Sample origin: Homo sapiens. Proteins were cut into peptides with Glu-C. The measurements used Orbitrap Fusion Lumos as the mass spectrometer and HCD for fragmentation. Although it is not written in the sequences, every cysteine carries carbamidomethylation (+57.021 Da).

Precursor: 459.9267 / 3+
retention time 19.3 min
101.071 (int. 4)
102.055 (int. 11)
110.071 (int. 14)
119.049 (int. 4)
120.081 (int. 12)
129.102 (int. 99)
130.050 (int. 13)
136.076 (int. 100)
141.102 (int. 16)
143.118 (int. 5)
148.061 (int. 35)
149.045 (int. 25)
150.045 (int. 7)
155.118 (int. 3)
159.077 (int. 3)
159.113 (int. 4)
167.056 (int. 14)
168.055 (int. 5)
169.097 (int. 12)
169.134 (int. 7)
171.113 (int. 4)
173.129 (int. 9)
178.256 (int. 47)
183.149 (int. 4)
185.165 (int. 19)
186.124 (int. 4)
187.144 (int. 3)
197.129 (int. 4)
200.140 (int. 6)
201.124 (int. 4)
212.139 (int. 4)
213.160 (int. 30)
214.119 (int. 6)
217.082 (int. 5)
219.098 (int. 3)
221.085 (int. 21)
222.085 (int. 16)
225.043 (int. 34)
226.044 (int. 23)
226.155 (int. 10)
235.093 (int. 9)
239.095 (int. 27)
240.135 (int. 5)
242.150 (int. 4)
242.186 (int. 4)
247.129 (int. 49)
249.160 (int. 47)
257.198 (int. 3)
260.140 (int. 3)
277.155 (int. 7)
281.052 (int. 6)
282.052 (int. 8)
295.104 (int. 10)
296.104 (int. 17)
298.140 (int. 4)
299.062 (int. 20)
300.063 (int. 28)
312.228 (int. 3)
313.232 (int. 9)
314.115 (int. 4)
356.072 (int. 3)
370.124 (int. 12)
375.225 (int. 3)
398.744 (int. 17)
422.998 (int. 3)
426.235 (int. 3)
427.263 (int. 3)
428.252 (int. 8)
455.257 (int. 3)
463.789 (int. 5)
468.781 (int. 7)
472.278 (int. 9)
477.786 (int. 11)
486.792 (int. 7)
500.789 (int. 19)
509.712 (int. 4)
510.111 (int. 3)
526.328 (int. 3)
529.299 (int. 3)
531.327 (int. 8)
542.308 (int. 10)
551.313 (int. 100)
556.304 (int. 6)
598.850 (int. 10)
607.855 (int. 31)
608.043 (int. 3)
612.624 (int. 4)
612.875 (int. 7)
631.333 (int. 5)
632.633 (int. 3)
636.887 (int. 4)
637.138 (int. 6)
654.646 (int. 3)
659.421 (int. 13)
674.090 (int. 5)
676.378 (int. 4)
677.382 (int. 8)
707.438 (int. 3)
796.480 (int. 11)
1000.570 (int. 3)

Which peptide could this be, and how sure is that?
#1 YLTGFHKRKVE 99%

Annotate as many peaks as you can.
{"102.055": "imm(E)", "110.071": "imm(H)", "120.081": "imm(F)", "130.050": "y1-H2O+", "136.076": "imm(Y)", "148.061": "y1+", "247.129": "y2+", "249.160": "a2+", "277.155": "b2+", "375.225": "y3+", "398.744": "y6++", "472.278": "y7++", "500.789": "y8++", "531.327": "y4+", "542.308": "y9-H2O++", "551.313": "y9++", "598.850": "y10-H2O++", "607.855": "y10++", "659.421": "y5+", "796.480": "y6+", "1000.570": "y8+"}

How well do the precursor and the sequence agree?
Referenced to the computed m/z of 459.9261, the error is +1.3 ppm.

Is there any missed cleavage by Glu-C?
None were missed.

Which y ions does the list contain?
y1, y2, y3, y4, y5, y6, y7, y8, y9 and y10.